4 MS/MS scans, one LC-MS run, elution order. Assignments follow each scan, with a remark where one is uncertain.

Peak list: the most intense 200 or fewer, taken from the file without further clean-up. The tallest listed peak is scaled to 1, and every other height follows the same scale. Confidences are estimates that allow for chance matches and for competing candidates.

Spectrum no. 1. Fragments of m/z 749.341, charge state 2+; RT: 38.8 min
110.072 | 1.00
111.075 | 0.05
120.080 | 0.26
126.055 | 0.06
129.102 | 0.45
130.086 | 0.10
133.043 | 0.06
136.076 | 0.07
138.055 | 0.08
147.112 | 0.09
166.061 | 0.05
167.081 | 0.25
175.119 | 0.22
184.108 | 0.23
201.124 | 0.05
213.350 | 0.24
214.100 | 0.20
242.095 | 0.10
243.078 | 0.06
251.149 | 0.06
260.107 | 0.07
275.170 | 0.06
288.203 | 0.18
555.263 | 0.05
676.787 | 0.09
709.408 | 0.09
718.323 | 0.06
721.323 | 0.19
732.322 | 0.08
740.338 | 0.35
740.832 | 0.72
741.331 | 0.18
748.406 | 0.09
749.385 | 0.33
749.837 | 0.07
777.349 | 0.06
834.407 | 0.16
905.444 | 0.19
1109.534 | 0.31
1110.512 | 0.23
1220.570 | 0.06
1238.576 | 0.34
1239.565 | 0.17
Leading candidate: QMEGFALHEGTGAK with a sodium ion in place of a proton (+21.982 Da); the site is not settled (strong)
Interpreted peaks: 110.072 is imm H; 111.075 is imm H isotope; 120.080 is imm F; 129.102 is y1-H2O; 130.086 is y1-NH3; 147.112 is y1; 201.124 is y2-NH3; 242.095 is b2-H2O; 243.078 is b2-NH3; 251.149 is int. LH; 260.107 is b2; 275.170 is y3; 721.323 is y7; 740.338 is parent-H2O²⁺; 740.832 is parent-NH3²⁺; 741.331 is parent-NH3²⁺ isotope; 777.349 is b7; 834.407 is y8; 905.444 is y9; 1109.534 is y11; 1220.570 is y12-H2O; 1238.576 is y12

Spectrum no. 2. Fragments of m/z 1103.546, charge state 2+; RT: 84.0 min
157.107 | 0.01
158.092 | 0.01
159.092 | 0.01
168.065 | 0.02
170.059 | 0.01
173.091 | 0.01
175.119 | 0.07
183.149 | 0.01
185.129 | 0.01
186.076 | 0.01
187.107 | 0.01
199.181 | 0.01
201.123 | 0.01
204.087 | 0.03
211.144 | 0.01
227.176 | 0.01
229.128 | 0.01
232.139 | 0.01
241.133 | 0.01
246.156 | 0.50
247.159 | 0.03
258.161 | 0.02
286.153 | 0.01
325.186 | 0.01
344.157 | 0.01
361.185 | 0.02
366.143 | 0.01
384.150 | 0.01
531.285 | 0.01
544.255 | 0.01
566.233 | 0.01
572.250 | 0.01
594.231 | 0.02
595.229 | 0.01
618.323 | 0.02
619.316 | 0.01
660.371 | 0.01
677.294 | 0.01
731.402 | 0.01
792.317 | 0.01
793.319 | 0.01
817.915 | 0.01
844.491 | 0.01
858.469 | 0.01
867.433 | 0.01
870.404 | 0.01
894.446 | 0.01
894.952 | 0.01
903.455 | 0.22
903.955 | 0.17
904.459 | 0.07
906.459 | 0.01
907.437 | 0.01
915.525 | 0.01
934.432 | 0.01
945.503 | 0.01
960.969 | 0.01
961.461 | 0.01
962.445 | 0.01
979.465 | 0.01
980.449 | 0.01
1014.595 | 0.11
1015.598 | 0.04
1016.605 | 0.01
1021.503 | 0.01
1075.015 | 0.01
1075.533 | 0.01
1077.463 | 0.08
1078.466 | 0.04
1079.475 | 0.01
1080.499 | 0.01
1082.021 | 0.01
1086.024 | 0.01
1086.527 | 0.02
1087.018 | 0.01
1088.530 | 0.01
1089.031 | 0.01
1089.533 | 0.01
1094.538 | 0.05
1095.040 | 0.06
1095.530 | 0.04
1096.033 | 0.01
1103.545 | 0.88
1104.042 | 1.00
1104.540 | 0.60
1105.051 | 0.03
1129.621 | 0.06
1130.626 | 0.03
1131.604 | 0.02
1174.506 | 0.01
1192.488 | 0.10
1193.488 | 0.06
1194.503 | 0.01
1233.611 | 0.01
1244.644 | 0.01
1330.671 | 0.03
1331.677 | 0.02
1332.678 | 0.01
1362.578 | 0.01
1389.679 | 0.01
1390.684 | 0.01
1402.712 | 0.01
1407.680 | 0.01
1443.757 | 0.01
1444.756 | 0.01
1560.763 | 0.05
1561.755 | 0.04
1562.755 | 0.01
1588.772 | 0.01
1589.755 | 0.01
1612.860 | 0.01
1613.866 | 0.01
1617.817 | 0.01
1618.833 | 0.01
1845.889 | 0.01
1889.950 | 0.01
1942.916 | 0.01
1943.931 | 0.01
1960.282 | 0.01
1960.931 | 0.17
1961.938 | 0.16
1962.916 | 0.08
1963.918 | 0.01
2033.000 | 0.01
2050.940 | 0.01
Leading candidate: WVDGNPISADDVALLSAVDAR plus a sodium ion in place of a proton (+21.982 Da), site not determined (strong)
Interpreted peaks: 157.107 is y1-H2O; 158.092 is y1-NH3; 159.092 is imm W; 175.119 is y1; 183.149 is int. PI-CO; 185.129 is int. AL; 199.181 is int. LL-CO; 201.123 is int. IS; 211.144 is int. PI; 227.176 is int. LL; 229.128 is y2-NH3; 246.156 is y2; 247.159 is y2 isotope; 258.161 is a2; 286.153 is b2; 325.186 is int. NPI; 344.157 is y3-NH3; 361.185 is y3; 531.285 is y5; 566.233 is a5; 594.231 is b5; 595.229 is b5 isotope; 618.323 is y6; 731.402 is y7; 844.491 is y8; 915.525 is y9; 960.969 is y19²⁺; 962.445 is b9; 1014.595 is y10; 1015.598 is y10 isotope; 1016.605 is y10 2nd isotope; 1077.463 is b10; 1078.466 is b10 isotope; 1079.475 is b10 2nd isotope; 1094.538 is parent-H2O²⁺; 1095.040 is parent-H2O²⁺ isotope; 1103.545 is parent²⁺; 1104.042 is parent²⁺ isotope; 1104.540 is parent²⁺ 2nd isotope; 1105.051 is parent²⁺ 3rd isotope; 1129.621 is y11; 1130.626 is y11 isotope; 1192.488 is b11; 1193.488 is b11 isotope; 1244.644 is y12; 1362.578 is b13; 1402.712 is y14; 1560.763 is a15; 1561.755 is a15 isotope; 1562.755 is a15 2nd isotope; 1588.772 is b15; 1612.860 is y16; 1613.866 is y16 isotope; 1845.889 is b18; 1942.916 is b19-H2O; 1943.931 is b19-NH3; 1960.931 is b19; 1961.938 is b19 isotope

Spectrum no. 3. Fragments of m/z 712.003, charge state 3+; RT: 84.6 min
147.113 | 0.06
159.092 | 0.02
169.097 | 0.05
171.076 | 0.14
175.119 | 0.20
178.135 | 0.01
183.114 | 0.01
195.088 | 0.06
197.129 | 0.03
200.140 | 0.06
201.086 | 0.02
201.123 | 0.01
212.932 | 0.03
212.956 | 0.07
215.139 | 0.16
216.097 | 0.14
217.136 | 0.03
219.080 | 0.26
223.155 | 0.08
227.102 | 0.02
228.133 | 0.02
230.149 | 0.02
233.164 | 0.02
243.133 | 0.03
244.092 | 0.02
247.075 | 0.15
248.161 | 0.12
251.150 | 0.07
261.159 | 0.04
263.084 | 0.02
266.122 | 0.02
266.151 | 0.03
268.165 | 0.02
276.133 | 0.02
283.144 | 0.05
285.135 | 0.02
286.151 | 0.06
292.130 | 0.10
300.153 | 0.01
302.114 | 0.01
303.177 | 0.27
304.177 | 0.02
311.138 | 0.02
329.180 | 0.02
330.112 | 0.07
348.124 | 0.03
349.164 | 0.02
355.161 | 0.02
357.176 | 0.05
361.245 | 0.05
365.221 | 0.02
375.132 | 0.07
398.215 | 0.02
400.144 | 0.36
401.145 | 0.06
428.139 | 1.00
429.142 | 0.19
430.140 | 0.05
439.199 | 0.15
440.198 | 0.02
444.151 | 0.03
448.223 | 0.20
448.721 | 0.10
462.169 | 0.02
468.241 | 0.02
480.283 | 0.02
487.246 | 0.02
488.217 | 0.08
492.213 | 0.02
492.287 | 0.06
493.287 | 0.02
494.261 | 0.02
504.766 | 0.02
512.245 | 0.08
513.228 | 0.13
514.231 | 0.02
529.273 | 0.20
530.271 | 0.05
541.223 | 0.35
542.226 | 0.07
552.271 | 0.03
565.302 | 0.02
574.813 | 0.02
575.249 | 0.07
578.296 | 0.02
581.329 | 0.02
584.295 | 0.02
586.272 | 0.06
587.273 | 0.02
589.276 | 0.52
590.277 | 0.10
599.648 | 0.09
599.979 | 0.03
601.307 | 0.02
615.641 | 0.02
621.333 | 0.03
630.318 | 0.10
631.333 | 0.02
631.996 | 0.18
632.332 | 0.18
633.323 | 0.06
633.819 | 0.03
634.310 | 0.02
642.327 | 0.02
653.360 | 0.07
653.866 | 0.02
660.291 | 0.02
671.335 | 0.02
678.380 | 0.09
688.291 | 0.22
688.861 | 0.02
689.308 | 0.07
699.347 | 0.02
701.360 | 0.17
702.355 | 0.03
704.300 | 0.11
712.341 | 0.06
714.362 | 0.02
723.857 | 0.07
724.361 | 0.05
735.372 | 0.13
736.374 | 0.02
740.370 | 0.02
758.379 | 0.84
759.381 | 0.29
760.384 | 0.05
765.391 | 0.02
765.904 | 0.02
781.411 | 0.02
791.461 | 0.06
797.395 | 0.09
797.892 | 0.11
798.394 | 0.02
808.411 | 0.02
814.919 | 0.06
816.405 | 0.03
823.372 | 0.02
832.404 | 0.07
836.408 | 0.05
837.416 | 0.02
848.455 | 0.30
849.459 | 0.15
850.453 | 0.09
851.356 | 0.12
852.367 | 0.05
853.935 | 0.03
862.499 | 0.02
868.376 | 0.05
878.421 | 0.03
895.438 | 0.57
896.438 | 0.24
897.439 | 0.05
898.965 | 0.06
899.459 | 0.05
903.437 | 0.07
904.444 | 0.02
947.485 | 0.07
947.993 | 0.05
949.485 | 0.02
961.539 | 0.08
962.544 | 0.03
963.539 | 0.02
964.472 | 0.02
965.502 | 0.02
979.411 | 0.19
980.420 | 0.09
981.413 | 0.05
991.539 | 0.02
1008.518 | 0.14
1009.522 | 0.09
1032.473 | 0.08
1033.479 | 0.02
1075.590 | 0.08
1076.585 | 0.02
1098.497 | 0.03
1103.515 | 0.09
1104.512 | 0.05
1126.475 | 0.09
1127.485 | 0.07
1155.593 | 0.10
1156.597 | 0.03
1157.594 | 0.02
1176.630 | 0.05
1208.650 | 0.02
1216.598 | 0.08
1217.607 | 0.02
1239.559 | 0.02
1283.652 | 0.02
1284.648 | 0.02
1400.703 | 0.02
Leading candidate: C[Pyro-carbamidomethyl]FHIFYQFLHGATPEQR (moderate)
Interpreted peaks: 175.119 is y1; 195.088 is int. HG; 223.155 is int. HI-CO; 227.102 is int. PE; 233.164 is int. IF-CO; 251.150 is int. HI; 261.159 is int. IF; 263.084 is a2; 266.122 is int. HGA; 276.133 is int. QF; 283.144 is int. FY-CO; 285.135 is int. FH; 286.151 is y2-NH3; 292.130 is int. YQ; 303.177 is y2; 311.138 is int. FY; 355.161 is int. PEQ; 400.144 is a3; 401.145 is a3 isotope; 428.139 is b3; 429.142 is b3 isotope; 439.199 is int. FYQ; 440.198 is int. FYQ isotope; 448.223 is y8²⁺; 448.721 is y8²⁺ isotope; 504.766 is y9²⁺; 512.245 is y4-NH3; 513.228 is a4; 514.231 is a4 isotope; 529.273 is y4; 541.223 is b4; 542.226 is b4 isotope; 578.296 is y10²⁺; 630.318 is y5; 633.323 is y11-H2O²⁺; 633.819 is y11-H2O²⁺ isotope; 642.327 is y11²⁺; 660.291 is a5; 688.291 is b5; 701.360 is y6; 723.857 is y12²⁺; 724.361 is y12²⁺ isotope; 740.370 is y7-H2O; 758.379 is y7; 759.381 is y7 isotope; 760.384 is y7 2nd isotope; 797.395 is y13²⁺; 797.892 is y13²⁺ isotope; 798.394 is y13²⁺ 2nd isotope; 851.356 is b6; 853.935 is y14²⁺; 895.438 is y8; 896.438 is y8 isotope; 897.439 is y8 2nd isotope; 979.411 is b7; 980.420 is b7 isotope; 1008.518 is y9; 1009.522 is y9 isotope; 1126.475 is b8; 1127.485 is b8 isotope; 1155.593 is y10; 1156.597 is y10 isotope; 1157.594 is y10 2nd isotope; 1239.559 is b9; 1283.652 is y11; 1284.648 is y11 isotope

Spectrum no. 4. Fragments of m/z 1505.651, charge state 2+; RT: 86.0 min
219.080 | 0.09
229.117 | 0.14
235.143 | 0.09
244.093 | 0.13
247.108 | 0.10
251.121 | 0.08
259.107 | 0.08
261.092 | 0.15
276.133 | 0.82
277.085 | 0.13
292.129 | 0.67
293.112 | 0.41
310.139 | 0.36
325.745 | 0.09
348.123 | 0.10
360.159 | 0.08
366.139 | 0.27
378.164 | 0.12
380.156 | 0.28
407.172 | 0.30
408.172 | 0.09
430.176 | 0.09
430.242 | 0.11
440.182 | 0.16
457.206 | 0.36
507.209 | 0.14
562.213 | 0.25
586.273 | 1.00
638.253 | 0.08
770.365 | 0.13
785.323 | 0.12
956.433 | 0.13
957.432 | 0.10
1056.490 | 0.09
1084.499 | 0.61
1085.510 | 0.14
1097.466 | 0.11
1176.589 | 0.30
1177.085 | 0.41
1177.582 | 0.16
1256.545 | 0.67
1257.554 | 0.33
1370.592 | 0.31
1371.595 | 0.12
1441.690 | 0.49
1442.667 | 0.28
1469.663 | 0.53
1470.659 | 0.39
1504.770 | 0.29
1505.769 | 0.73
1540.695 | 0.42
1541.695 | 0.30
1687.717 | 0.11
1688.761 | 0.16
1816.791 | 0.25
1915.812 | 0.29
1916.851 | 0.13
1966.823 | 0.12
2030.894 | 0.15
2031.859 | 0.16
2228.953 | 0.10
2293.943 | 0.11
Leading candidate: NEWRPSWQGDNVAM[Oxidation]EVDYVEMFQY picked at isotope +1 (very strong)
Interpreted peaks: 219.080 is int. AM[Oxidation]; 229.117 is int. EV; 244.093 is b2; 261.092 is int. EM; 276.133 is int. FQ; 277.085 is int. M[Oxidation]E; 292.129 is y2-H2O; 293.112 is y2-NH3; 310.139 is y2; 348.123 is int. AM[Oxidation]E; 360.159 is int. VEM; 378.164 is int. VDY; 407.172 is int. MFQ; 408.172 is int. MFQ isotope; 430.176 is b3; 440.182 is y3-NH3; 457.206 is y3; 507.209 is int. EVDY; 586.273 is b4; 770.365 is b6; 956.433 is b7; 957.432 is b7 isotope; 1084.499 is b8; 1085.510 is b8 isotope; 1097.466 is b18²⁺; 1256.545 is b10; 1257.554 is b10 isotope; 1370.592 is b11; 1371.595 is b11 isotope; 1469.663 is b12; 1470.659 is b12 isotope; 1540.695 is b13; 1541.695 is b13 isotope; 1687.717 is b14; 1816.791 is b15; 1915.812 is b16; 2030.894 is b17

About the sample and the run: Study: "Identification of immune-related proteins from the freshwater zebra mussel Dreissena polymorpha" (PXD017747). The sample was sourced from Dreissena polymorpha. Enzymatic digestion was performed using trypsin. Recorded on Q Exactive HF.